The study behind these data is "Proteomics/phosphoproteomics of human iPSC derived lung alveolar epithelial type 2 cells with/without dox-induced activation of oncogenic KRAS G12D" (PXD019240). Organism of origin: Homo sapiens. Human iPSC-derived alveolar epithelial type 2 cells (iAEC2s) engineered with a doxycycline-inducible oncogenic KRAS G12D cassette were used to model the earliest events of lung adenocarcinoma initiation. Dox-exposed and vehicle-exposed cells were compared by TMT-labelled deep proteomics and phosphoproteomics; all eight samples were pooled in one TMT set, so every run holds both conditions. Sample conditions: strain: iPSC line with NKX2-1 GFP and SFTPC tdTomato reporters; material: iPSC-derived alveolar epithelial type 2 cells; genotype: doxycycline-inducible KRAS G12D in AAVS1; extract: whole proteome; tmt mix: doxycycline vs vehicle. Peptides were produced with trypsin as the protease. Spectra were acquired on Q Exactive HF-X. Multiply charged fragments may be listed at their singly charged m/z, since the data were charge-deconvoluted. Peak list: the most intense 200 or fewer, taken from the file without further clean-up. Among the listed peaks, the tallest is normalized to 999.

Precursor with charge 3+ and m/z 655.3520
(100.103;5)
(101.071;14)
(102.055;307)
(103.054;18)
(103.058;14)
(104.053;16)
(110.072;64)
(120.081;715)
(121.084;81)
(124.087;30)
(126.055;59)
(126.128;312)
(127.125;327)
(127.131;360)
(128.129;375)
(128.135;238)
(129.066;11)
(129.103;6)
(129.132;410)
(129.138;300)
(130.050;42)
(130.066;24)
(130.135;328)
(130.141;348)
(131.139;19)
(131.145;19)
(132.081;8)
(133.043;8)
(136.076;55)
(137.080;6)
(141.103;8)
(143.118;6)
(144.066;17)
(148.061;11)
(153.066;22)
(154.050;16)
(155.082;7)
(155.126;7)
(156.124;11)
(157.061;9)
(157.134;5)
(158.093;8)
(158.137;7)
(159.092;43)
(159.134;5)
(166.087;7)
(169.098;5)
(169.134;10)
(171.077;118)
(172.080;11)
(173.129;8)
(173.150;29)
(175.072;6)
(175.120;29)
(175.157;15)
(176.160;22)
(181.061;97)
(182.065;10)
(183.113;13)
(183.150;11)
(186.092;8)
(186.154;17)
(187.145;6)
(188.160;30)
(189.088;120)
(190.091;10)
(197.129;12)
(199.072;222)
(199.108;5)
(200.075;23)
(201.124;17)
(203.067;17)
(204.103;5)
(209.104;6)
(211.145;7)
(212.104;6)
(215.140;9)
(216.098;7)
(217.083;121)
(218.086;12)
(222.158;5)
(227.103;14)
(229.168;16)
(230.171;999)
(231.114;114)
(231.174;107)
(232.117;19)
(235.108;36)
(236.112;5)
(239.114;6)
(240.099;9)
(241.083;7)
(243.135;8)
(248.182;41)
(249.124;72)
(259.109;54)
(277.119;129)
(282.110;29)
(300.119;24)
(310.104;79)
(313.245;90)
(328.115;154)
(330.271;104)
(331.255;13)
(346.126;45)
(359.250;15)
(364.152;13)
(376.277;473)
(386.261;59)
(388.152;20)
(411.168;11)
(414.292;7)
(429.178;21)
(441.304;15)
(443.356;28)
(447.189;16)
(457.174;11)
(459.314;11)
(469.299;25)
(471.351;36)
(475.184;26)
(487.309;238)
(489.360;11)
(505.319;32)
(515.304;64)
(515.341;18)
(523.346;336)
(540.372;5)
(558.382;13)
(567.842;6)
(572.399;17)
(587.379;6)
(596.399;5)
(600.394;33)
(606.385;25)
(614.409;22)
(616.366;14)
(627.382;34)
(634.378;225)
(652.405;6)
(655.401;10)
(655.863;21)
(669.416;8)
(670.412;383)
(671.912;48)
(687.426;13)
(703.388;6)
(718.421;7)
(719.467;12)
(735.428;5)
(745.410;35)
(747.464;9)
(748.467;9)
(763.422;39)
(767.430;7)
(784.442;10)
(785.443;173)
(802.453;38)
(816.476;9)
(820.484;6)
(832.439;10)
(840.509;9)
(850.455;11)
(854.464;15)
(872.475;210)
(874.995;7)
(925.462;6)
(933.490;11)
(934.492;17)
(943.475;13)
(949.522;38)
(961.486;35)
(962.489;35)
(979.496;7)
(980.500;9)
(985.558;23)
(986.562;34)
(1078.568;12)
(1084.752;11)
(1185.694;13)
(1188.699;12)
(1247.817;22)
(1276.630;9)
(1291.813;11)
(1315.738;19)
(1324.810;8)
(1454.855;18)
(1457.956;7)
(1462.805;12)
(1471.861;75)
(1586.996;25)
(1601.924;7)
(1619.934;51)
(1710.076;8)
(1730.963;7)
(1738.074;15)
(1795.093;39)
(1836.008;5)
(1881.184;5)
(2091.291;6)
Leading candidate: ESEFEK(tmt)LSDFFK(tmt)
Confidence: almost certain
Chemical formula: C86[13C]8H140N16[15N]2O27; Theoretical neutral mass: 1963.0344 Da; Mass error: -0.1 ppm; Explained intensity: 77%; Bonds covered: 10 of 11; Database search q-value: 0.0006; Source protein: FACT complex subunit SSRP1 (SSRP1, Q08945); Residues: 79-90; Observed mass: 1963.034 Da; Order not fixed by the main ion series: E1-S2
Marked peaks: 376.277 y1 | 523.346 y2 | 670.412 y3 | 785.443 y4 | 872.475 y5 | 985.558 y6 | 671.912 y7²⁺ | 1471.861 y8 | 217.083 b2 | 346.126 b3 | 979.496 b6 | 359.250 y1-NH3 | 652.405 y3-H2O | 767.430 y4-H2O | 854.464 y5-H2O | 1324.810 y7-H2O | 199.072 b2-H2O | 328.115 b3-H2O | 475.184 b4-H2O | 961.486 b6-H2O | 1276.630 b9-H2O | 102.055 a1 | 189.088 a2 | 173.129 internal LS-CO | 175.072 internal SD-CO | 183.113 internal LS-H2O | 201.124 internal LS | 203.067 internal SD | 249.124 internal EF-CO | 259.109 internal EF-H2O | 277.119 internal EF | 364.152 internal SEF | 443.356 internal K(tmt)L-CO | 459.314 internal EK(tmt)-CO | 469.299 internal EK(tmt)-H2O | 471.351 internal K(tmt)L | 487.309 internal EK(tmt) | 540.372 internal K(tmt)LS-H2O | 558.382 internal K(tmt)LS | 600.394 internal EK(tmt)L | 616.366 internal FEK(tmt)-H2O | 634.378 internal FEK(tmt) | 687.426 internal EK(tmt)LS | 747.464 internal FEK(tmt)L | 763.422 internal EFEK(tmt) | 120.081 imm F | 230.171 cleaved tag | 126.128 reporter ion | 127.125 reporter ion | 127.131 reporter ion | 128.129 reporter ion | 128.135 reporter ion | 129.132 reporter ion | 129.138 reporter ion | 130.135 reporter ion | 130.141 reporter ion | 131.139 reporter ion | 131.145 reporter ion | 103.058 a1+i | 121.084 imm F+i | 190.091 a2+i | 200.075 b2-H2O+i | 218.086 b2+i | 231.174 cleaved tag+i | 962.489 b6-H2O+i